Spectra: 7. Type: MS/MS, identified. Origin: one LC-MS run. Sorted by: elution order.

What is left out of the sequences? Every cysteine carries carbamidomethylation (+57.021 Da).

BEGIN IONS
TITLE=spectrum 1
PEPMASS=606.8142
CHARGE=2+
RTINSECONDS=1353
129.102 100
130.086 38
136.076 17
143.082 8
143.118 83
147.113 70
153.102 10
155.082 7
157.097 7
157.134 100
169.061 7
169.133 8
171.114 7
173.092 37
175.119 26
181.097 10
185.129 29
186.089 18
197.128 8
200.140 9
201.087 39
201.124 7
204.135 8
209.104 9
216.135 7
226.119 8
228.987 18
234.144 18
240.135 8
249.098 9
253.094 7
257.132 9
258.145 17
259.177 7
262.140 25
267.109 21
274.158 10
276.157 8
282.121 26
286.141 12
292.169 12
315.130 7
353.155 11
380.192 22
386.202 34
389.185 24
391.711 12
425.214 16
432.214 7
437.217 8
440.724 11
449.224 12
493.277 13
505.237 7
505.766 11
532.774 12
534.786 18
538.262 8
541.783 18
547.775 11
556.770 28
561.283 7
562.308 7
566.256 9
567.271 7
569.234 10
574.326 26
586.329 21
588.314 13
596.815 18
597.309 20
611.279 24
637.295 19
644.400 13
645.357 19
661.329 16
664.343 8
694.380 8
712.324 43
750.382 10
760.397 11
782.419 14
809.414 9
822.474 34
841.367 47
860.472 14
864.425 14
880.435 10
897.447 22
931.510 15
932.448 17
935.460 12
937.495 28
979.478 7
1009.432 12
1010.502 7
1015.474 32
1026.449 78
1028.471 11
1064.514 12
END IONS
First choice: SGHASEPLSLSK, 90%
Monoisotopic mass: 1211.6146 Da
Bond coverage: 6 of 11
Precursor neutral mass: 1211.614 Da
Fragment assignments: y1-H2O 129.102, y1-NH3 130.086, y1 147.113, y2-H2O 216.135, y2 234.144, b3 282.121, b4 353.155, y10++ 534.786, b6 569.234, y6 644.400, y8 860.472, y9 931.510, b10 979.478

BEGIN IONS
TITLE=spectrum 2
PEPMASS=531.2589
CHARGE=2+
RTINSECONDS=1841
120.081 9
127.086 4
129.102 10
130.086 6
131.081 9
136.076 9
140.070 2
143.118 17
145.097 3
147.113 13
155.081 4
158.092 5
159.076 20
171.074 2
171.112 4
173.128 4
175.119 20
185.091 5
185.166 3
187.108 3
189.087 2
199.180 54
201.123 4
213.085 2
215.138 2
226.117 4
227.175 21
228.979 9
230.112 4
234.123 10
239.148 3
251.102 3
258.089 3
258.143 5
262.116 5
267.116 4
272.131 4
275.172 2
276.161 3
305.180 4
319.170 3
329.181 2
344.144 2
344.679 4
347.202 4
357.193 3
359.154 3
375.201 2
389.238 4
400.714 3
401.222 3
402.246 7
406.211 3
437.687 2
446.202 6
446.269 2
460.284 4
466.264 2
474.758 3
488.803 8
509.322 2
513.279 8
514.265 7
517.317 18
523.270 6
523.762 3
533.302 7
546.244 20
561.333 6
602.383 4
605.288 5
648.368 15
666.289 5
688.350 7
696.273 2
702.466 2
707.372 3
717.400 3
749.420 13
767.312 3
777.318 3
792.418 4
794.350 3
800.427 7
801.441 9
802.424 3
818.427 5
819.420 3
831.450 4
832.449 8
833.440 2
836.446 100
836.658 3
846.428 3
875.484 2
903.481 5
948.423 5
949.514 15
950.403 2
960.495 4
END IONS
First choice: LGPQEMMQK, 90%
Monoisotopic mass: 1060.5045 Da
Bond coverage: 7 of 8
Precursor neutral mass: 1060.503 Da
Fragment assignments: y1-H2O 129.102, y1-NH3 130.086, a2 143.118, y1 147.113, b2 171.112, y2-NH3 258.143, y2 275.172, y3 406.211, y7-NH3++ 437.687, y7++ 446.202, y5 666.289, y6-NH3 777.318, y6 794.350, y8 948.423
Further peaks fit a co-eluting peptide: ILSTSTIATR/2 at m/z 531.81, with y1 175.119, b2 227.175, y3 347.202, y4 460.284, y5 561.333, y6 648.368, y8 836.446

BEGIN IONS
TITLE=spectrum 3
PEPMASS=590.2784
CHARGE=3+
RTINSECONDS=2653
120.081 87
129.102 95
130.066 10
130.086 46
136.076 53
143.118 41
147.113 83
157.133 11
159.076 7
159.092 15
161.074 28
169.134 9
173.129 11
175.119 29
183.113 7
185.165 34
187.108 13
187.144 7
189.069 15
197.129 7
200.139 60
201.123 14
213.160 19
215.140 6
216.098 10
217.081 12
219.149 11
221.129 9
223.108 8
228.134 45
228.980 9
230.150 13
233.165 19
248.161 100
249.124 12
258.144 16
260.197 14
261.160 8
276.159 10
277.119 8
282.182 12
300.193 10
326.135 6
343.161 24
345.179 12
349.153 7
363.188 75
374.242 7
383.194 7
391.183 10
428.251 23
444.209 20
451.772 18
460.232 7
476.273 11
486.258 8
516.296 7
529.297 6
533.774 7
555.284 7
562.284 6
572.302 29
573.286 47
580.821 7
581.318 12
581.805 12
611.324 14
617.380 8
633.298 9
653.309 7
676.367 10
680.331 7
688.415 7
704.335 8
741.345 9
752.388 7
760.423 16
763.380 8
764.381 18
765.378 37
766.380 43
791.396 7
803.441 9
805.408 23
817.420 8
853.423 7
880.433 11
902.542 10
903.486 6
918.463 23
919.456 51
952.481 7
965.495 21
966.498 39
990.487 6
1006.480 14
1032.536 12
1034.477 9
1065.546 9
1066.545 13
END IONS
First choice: GMVSQFEHTVYVDEK, 99%
Monoisotopic mass: 1767.8138 Da
Bond coverage: 9 of 14
Precursor neutral mass: 1767.813 Da
Fragment assignments: Imm-F 120.081, y1-H2O 129.102, y2-NH3++ 130.066, y1-NH3 130.086, Imm-Y 136.076, y1 147.113, a2 161.074, b2 189.069, y2-H2O 258.144, y2 276.159, y3 391.183, y5 653.309, y12++ 741.345, y6 752.388, y7 853.423, y8 990.487

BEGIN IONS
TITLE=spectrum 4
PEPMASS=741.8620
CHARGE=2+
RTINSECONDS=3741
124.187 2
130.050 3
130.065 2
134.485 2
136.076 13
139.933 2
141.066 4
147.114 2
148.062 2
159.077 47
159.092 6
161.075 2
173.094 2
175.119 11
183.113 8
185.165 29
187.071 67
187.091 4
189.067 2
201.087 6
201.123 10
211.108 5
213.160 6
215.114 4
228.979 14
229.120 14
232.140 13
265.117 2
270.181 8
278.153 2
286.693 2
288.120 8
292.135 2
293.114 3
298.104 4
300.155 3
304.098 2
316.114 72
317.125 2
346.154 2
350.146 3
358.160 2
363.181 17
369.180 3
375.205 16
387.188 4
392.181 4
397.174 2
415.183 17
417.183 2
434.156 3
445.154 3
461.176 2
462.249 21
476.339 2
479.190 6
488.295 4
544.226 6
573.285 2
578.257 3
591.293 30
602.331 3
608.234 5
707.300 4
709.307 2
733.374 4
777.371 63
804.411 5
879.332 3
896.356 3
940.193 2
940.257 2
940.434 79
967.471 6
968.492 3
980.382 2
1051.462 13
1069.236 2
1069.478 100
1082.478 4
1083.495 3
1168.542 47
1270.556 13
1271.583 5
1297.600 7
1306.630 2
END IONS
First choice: VIGMDYAMNLPMK, 90%
Monoisotopic mass: 1481.7081 Da
Bond coverage: 10 of 12
Precursor neutral mass: 1481.709 Da
Fragment assignments: Imm-Y 136.076, y1 147.114, a2 185.165, b2 213.160, b3 270.181, y2 278.153, y3 375.205, y4 488.295, y5 602.331, y6 733.374, y7 804.411, y8 967.471, y11 1270.556
Further peaks fit a co-eluting peptide: DAEVEYWEVMGR/2 at m/z 742.33, with y1 175.119, b2 187.071, y2 232.140, b3 316.114, y3 363.181, b4 415.183, y4 462.249, b5 544.226, y5 591.293, y6 777.371, y7 940.434, y8 1069.478, y9 1168.542

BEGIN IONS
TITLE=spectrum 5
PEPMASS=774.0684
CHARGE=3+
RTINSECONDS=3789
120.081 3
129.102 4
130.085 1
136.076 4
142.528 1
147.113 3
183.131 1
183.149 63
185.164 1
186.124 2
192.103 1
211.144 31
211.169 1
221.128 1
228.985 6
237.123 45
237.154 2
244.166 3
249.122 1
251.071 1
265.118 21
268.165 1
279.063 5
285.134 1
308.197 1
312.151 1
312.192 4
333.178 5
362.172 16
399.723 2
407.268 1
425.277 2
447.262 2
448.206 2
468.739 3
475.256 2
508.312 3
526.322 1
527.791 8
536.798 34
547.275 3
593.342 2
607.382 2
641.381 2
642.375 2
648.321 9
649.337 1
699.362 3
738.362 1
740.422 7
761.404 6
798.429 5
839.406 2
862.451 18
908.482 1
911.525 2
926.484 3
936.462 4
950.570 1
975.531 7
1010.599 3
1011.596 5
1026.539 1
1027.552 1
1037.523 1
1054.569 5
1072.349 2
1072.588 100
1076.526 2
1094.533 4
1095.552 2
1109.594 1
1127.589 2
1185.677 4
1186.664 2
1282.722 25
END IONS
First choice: KEDINVVIDTVGTPTFDESLK, 90%
Monoisotopic mass: 2319.1846 Da
Bond coverage: 11 of 20
Precursor neutral mass: 2319.183 Da
Fragment assignments: Imm-F 120.081, y1-H2O 129.102, y1-NH3 130.085, y1 147.113, b7++ 399.723, b8-H2O++ 447.262, y8++ 468.739, b6 699.362, y6 738.362, b7 798.429, y7 839.406, b8 911.525, y8 936.462, b9 1026.539, y9 1037.523, y10-H2O 1076.526, y10 1094.533, b10-H2O 1109.594, b10 1127.589

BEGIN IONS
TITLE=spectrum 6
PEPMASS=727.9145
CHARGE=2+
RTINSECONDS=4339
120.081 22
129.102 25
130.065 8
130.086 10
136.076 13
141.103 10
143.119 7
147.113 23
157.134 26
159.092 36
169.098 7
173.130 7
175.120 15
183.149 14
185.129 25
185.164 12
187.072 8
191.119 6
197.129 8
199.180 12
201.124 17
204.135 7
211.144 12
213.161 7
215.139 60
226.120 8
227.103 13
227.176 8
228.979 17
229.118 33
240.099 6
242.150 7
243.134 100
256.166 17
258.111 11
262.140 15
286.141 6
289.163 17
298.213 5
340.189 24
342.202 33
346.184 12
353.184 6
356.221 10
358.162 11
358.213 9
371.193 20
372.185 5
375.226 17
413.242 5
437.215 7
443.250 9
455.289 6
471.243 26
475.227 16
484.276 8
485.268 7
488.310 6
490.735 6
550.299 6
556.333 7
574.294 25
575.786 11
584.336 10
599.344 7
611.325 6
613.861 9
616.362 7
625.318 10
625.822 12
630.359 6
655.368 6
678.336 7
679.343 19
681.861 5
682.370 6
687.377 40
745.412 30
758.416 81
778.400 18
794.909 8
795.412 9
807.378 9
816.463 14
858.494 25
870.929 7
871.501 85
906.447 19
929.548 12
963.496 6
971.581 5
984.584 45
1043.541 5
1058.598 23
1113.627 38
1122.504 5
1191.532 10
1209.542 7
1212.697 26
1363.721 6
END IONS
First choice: LEVEIIALVENGR, 99%
Monoisotopic mass: 1453.8140 Da
Bond coverage: 10 of 12
Precursor neutral mass: 1453.814 Da
Fragment assignments: int(IA-CO) 157.134, y1 175.120, int(IA) 185.129, int(LV-CO) 185.164, int(II-CO) 199.180, int(EV-CO) 201.124, int(LV) 213.161, a2 215.139, int(II) 227.176, int(EV) 229.118, b2 243.134, int(IIA) 298.213, b3 342.202, y3 346.184, int(EII) 356.221, int(EVE) 358.162, int(ALVE) 413.242, a4 443.250, int(VEII) 455.289, b4 471.243, y4 475.227, y5 574.294, y6 687.377, y7 758.416, y8 871.501, y9 984.584, y10 1113.627, y11 1212.697

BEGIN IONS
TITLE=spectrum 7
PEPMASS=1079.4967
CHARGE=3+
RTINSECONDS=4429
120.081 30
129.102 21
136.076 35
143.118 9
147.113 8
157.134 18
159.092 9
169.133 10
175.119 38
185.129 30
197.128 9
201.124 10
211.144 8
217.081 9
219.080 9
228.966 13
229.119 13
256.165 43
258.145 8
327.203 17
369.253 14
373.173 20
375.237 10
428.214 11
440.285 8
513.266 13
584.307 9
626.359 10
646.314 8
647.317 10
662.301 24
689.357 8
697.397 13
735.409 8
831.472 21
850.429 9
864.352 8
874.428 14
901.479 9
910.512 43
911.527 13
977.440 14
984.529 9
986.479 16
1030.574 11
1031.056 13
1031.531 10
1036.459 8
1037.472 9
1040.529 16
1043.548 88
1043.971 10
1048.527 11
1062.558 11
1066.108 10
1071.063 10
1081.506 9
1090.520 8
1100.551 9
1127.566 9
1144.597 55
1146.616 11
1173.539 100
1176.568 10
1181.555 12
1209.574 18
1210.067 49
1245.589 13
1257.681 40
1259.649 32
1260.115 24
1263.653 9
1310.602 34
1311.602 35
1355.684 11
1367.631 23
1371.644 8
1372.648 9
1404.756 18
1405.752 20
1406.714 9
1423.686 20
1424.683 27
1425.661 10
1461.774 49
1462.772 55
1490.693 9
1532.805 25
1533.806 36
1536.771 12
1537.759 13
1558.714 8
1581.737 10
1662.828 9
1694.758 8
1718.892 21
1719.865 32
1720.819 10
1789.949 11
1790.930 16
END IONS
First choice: SGVDMSEIGFQDYGDVILHPSDVEENVER, 90%
Monoisotopic mass: 3235.4616 Da
Bond coverage: 8 of 28
Precursor neutral mass: 3235.468 Da
Fragment assignments: Imm-F 120.081, Imm-Y 136.076, y1 175.119, y5 646.314, y7 874.428, y10 1173.539, y21++ 1209.574, y21++ iso1 1210.067, y11 1310.602, y11 iso1 1311.602, y12 1423.686, y12 iso1 1424.683, y13 1536.771

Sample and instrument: Recorded for this sample: organism: Metallosphaera javensis; material: whole cells; treatment: none (host monoculture). Digestion enzyme: trypsin. Instrument: Orbitrap Exploris 480 (fragmentation by HCD).